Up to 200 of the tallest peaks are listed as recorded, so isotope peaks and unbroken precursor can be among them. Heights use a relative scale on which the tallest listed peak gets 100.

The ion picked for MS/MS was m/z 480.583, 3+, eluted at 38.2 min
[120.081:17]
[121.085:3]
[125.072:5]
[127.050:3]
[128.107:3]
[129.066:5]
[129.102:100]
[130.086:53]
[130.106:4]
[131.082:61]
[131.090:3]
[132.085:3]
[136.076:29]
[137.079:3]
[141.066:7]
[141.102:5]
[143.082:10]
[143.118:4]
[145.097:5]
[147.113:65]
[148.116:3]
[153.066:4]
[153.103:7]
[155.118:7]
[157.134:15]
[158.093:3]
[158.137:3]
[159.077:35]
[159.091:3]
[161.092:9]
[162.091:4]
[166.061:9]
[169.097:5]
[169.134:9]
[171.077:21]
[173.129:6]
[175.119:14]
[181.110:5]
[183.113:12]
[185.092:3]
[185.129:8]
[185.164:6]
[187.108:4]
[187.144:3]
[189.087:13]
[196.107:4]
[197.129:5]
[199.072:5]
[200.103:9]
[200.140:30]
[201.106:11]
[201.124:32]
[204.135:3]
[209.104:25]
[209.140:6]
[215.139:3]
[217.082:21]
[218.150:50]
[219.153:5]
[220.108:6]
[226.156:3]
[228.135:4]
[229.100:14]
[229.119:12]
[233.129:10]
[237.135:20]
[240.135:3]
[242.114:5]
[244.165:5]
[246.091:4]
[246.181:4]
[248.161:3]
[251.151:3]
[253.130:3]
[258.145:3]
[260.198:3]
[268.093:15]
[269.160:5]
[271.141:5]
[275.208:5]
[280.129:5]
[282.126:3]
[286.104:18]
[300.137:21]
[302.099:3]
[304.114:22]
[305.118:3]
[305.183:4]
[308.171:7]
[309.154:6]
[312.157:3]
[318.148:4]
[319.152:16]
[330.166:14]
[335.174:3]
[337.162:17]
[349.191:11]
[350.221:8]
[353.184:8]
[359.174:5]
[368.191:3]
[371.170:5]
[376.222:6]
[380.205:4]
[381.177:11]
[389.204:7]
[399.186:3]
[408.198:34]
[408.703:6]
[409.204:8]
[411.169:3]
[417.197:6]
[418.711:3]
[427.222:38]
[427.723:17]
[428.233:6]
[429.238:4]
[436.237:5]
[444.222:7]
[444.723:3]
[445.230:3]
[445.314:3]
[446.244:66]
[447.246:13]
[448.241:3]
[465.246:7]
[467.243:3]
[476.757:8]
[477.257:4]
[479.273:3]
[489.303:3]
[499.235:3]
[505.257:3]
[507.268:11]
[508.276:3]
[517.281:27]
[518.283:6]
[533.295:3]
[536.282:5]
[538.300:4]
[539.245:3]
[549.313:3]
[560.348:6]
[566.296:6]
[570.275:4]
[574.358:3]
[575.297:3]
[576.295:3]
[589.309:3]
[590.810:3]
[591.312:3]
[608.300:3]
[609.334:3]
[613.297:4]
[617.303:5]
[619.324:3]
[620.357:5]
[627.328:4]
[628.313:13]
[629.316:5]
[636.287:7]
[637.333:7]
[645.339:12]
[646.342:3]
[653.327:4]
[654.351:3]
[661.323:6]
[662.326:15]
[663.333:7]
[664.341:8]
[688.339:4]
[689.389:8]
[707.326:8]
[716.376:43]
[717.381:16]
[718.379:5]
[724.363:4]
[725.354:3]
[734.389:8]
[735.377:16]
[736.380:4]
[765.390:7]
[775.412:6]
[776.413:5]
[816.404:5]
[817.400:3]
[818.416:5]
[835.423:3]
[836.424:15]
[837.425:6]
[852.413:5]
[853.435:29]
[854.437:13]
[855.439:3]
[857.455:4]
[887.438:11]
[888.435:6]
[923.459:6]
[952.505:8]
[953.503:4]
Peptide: ASTDIVHAQAPMAK [99%]
PTMs: none; Elemental formula: C61H102N18O20S; Theoretical neutral mass: 1438.7238 Da; Matched intensity: 53%; Bonds covered: 12 of 13; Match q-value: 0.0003; Protein match: Elongation factor G 1 (fusA1, Q73R08); Residues: 641-654; Taxon: Treponema denticola; Observed mass: 1438.727 Da
Assignments:
- 129.10: y1-H2O
- 130.09: y1-NH3
- 130.11: y1-H2O iso1
- 131.08: a2
- 131.09: y1-NH3 iso1
- 132.09: a2 iso1
- 141.07: b2-H2O
- 147.11: y1
- 148.12: y1 iso1
- 159.08: b2
- 200.14: y2-H2O
- 201.12: y2-NH3
- 218.15: y2
- 219.15: y2 iso1
- 242.11: b3-H2O
- 271.14: internal AQA
- 286.10: internal STD-H2O
- 300.14: internal APM
- 304.11: internal STD
- 305.12: internal STD iso1
- 308.17: internal VHA
- 312.16: internal TDI-H2O
- 330.17: internal TDI
- 337.16: internal HAQ
- 349.19: y3
- 350.22: internal IVH
- 368.19: internal AQAP
- 408.20: internal HAQA
- 409.20: internal HAQA iso1
- 417.20: internal STDI
- 418.71: y8-NH3++
- 427.22: y8++
- 427.72: y8++ iso1
- 428.23: y4-H2O
- 429.24: internal TDIV
- 446.24: y4
- 447.25: y4 iso1
- 465.25: internal DIVH
- 476.76: y9++
- 477.26: y9++ iso1
- 517.28: y5
- 518.28: y5 iso1
- 533.30: y10++
- 590.81: y11++
- 591.31: y11++ iso1
- 628.31: y6-NH3
- 629.32: y6-NH3 iso1
- 645.34: y6
- 646.34: y6 iso1
- 716.38: y7
- 717.38: y7 iso1
- 718.38: y7 iso2
- 724.36: b7
- 853.44: y8
- 854.44: y8 iso1
- 855.44: y8 iso2
- 923.46: b9
- 952.51: y9
- 953.50: y9 iso1

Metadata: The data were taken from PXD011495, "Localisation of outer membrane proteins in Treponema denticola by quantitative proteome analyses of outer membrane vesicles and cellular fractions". Sample organism: Treponema denticola ATCC 35405. Conditions of this sample: strain: ATCC 35405. enzyme=trypsin. Instrument used: Q Exactive. Fragmentation used: HCD.